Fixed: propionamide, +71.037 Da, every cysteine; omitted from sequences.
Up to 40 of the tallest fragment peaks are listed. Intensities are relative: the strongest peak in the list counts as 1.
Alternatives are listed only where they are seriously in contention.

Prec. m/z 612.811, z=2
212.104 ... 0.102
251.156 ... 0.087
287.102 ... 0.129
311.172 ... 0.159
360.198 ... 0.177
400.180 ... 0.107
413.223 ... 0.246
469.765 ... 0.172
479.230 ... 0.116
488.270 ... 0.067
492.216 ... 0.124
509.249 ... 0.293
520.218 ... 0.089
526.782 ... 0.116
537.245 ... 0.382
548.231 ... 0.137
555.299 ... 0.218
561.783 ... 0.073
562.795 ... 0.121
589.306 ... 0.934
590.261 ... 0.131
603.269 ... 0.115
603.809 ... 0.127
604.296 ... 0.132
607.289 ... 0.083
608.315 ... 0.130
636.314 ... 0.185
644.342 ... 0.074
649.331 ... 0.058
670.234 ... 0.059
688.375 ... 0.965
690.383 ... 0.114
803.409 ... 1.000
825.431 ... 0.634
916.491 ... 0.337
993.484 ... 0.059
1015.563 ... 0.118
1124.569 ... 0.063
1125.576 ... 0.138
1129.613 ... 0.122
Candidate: DGNLHVTQGAGR
Reliability: confident
Modifications: none | Molecular formula: C49H81N19O18 | Calculated monoisotopic mass: 1223.6007 Da | Share of listed intensity explained: 60% | Cleavages seen: 8 of 11 | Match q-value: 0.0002 | Species: Homo sapiens | Cleavage: one end was not made by the enzyme | Residues whose order the peaks leave open: T7-Q8, G9-A10, G11-R12
Peak assignments:
360.198 y4
589.306 y6
688.375 y7
825.431 y8
413.223 y8^2+
469.765 y9^2+
526.782 y10^2+
555.299 y11^2+
287.102 b3
400.180 b4
537.245 b5
636.314 b6
993.484 b10
520.218 b5-17
509.249 a5
608.315 a6
603.809 prec-18^2+
604.296 prec-17^2+

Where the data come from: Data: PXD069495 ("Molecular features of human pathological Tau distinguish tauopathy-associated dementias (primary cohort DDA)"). The specimen is from Homo sapiens. Conditions of this sample: material: cerebral cortex; clinical group: Alzheimer disease; extract: sarkosyl-insoluble fraction. The enzyme used for digestion was trypsin. The spectra were recorded on timsTOF Pro.